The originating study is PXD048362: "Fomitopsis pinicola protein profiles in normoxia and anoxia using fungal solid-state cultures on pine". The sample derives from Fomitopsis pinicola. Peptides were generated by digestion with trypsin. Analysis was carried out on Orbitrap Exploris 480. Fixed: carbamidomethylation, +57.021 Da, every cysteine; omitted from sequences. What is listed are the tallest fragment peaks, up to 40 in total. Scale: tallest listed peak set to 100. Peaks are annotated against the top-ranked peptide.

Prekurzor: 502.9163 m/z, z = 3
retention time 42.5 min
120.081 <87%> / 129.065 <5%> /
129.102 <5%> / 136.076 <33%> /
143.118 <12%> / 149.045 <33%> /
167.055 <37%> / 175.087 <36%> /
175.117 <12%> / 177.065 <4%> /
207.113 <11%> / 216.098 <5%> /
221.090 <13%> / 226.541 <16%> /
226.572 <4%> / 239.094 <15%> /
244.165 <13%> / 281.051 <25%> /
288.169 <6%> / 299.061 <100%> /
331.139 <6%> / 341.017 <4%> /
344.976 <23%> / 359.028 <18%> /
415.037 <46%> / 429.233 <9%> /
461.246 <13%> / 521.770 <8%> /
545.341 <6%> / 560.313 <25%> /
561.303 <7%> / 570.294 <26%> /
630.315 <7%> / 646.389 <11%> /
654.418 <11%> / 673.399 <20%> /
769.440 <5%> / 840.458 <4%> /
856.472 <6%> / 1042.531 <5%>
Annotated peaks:
y1	175.117
y5	545.341
y6	646.389
y8	840.458
y10	1042.531
y10^2	521.770
y11^2	570.294
b2	221.090
immonium F	120.081
immonium Y	136.076
Leading candidate: YGFPSDGHTSVLAR (99%)
Modifications: none
Elemental formula: C67H99N19O21
Error: +0.5 ppm
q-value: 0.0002
Precursor neutral mass: 1505.727 Da